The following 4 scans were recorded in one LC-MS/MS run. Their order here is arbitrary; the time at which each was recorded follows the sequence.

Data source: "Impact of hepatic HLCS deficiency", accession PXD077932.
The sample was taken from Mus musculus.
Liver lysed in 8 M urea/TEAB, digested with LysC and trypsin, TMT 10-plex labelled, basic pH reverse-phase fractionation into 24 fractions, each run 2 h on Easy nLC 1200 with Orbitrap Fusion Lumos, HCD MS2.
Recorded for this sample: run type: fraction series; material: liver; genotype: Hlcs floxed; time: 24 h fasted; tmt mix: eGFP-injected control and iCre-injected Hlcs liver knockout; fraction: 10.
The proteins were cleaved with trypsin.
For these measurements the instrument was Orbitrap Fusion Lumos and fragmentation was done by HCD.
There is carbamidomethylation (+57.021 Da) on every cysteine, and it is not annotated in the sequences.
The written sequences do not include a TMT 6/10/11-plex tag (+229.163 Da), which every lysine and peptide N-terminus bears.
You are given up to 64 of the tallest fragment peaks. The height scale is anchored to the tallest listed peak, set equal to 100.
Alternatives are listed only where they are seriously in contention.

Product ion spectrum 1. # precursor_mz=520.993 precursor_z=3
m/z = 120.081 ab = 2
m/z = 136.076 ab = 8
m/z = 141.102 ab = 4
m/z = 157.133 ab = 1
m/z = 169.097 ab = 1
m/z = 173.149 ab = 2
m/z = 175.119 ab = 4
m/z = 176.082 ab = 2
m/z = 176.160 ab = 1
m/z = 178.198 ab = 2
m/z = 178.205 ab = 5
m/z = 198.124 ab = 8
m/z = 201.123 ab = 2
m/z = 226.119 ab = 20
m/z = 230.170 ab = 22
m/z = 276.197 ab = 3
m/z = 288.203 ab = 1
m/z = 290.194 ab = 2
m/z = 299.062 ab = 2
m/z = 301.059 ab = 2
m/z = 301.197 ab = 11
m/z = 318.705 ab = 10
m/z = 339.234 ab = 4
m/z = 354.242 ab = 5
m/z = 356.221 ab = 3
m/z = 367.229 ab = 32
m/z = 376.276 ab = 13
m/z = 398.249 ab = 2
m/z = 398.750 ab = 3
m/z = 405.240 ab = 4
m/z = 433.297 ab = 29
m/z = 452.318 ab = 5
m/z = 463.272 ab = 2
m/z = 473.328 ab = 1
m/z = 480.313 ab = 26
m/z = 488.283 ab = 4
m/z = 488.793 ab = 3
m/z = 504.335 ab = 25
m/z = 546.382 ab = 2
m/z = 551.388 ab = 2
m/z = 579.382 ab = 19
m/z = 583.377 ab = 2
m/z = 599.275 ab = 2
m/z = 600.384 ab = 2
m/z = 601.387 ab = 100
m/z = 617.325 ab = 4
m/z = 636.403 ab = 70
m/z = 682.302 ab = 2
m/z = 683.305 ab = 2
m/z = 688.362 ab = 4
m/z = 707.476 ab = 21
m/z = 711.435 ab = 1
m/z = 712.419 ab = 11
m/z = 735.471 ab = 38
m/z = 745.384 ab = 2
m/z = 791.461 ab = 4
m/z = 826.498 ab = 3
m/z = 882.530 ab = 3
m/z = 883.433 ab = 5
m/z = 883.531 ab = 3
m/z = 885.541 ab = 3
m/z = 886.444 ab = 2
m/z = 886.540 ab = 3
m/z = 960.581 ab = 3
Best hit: HLVGVPQPAGK 99%
Fragment assignments:
141.102: internal PA-CO
169.097: internal PA
198.124: internal PQ-CO
226.119: internal PQ
230.170: cleaved tag
290.194: b3++
301.197: y4++
318.705: b4++
339.234: a1
367.229: b1
376.276: y1
405.240: y6-NH3++
433.297: y2
452.318: a2
480.313: b2
504.335: y3
551.388: a3
579.382: b3
583.377: y4-H2O
601.387: y4
636.403: b4
707.476: a5
712.419: y5-NH3
735.471: b5
826.498: y6
960.581: b7
Recorded at 41.7 min

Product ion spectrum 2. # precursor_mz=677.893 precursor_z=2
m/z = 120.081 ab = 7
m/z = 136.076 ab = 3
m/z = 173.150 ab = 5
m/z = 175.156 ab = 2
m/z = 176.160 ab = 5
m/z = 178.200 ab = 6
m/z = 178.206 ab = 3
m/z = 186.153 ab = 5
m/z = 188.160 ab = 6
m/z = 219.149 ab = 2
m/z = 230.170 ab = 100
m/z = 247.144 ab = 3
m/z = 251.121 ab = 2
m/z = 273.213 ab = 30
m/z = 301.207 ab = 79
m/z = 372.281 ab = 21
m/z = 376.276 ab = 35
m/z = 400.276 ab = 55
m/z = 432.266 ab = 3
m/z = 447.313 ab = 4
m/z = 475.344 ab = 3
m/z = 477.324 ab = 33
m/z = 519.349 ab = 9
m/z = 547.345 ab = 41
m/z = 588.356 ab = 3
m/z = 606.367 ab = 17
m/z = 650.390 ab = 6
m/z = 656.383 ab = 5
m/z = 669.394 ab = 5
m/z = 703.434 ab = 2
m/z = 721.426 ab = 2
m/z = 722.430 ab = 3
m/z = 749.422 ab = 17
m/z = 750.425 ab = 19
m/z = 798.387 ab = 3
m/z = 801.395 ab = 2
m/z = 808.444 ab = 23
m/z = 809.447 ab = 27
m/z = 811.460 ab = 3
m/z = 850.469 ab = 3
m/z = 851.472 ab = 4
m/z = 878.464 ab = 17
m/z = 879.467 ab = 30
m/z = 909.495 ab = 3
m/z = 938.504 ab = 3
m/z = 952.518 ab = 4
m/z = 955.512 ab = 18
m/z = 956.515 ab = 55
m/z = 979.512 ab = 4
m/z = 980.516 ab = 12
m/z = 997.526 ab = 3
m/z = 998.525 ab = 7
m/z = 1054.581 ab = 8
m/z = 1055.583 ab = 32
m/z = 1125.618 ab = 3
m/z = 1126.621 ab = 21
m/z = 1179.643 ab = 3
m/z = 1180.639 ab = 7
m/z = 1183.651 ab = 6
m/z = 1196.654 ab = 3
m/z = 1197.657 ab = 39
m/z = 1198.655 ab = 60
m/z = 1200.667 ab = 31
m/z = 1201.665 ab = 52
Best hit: AVFMAETK 99%
Fragment assignments:
120.081: imm F
219.149: internal VF-CO
230.170: cleaved tag
247.144: internal VF
273.213: a1
301.207: b1
372.281: a2
376.276: y1
400.276: b2
477.324: y2
519.349: a3
547.345: b3
588.356: y3-H2O
606.367: y3
721.426: a5
749.422: b5
808.444: y5
850.469: a6
878.464: b6
955.512: y6
979.512: b7
1054.581: y7
Recorded at 54.4 min

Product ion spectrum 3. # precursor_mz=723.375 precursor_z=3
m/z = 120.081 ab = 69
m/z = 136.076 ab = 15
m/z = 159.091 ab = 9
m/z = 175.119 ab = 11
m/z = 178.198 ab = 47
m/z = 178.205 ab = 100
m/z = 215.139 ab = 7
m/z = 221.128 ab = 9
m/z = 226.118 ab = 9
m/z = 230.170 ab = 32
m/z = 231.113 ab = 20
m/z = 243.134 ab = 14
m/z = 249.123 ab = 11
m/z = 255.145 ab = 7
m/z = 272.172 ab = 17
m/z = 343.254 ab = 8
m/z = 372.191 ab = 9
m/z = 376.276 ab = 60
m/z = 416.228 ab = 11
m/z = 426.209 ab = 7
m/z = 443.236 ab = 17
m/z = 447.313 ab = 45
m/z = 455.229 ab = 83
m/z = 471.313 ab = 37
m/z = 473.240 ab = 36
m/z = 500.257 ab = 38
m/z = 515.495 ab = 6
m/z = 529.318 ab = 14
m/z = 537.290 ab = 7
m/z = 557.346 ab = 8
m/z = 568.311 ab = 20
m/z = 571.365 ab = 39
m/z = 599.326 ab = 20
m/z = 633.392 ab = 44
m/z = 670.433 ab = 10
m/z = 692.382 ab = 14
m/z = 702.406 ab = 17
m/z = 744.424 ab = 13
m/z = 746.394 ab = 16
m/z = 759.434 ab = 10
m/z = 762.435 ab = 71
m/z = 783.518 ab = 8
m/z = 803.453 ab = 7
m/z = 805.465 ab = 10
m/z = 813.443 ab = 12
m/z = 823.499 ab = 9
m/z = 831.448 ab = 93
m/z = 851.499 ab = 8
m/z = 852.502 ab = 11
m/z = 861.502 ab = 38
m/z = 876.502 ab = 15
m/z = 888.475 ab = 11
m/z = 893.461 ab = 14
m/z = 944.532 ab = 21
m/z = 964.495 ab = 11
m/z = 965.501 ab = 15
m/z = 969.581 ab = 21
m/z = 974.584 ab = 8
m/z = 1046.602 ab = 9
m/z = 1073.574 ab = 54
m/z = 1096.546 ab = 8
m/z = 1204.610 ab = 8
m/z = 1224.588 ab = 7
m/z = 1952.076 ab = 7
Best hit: LLDMELEMAFFVGPGNR 99%
Fragment assignments:
120.081: imm F
175.119: y1
230.170: cleaved tag
343.254: b1
426.209: y4-NH3
443.236: y4
500.257: y5
571.365: b3
599.326: y6
702.406: b4
746.394: y7
803.453: a5
813.443: b5-H2O
831.448: b5
893.461: y8
944.532: b6
964.495: y9
1073.574: b7
1204.610: b8
1224.588: y11
Probable co-eluting peptide: ALDYLAIGVHELAAISER (3+), giving b3 529.318, b4 692.382, y7 759.434, b5 805.465, b6 876.502, y8 888.475, b8 1046.602
Recorded at 81.6 min

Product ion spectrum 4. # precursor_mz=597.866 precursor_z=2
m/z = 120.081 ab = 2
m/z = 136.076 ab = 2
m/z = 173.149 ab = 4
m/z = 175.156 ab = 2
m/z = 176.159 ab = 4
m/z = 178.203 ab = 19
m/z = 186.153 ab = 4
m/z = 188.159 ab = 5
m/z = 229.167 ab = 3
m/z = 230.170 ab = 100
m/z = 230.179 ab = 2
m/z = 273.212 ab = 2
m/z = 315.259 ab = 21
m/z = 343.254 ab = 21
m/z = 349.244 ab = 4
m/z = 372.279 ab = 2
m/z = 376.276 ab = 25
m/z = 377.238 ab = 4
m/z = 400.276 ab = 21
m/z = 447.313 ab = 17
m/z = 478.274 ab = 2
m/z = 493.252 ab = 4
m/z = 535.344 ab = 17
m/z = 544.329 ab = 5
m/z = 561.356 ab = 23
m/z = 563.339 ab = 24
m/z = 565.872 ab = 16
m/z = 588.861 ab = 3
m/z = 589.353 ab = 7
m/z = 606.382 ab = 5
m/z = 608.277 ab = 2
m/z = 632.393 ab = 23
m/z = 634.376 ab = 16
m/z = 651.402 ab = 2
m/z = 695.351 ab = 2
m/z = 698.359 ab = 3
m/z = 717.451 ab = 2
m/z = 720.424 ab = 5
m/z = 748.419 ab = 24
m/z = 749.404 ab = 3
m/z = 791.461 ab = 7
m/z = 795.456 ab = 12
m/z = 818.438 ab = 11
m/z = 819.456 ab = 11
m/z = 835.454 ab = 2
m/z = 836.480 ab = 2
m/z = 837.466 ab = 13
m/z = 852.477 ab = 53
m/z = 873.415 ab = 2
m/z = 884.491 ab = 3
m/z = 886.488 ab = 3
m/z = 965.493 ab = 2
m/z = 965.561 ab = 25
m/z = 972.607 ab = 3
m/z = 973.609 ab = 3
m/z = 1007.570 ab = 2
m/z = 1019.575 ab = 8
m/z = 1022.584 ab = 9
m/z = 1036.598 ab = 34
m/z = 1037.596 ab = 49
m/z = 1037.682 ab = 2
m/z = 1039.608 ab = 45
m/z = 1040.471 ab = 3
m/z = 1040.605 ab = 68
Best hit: LGYANAK 99%
Fragment assignments:
136.076: imm Y
230.170: cleaved tag
315.259: a1
343.254: b1
372.279: a2
376.276: y1
400.276: b2
447.313: y2
535.344: a3
544.329: y3-NH3
561.356: y3
563.339: b3
588.861: parent-H2O++
589.353: parent-NH3++
606.382: a4
632.393: y4
634.376: b4
720.424: a5
748.419: b5
791.461: a6
795.456: y5
819.456: b6
835.454: y6-NH3
852.477: y6
Recorded at 39.7 min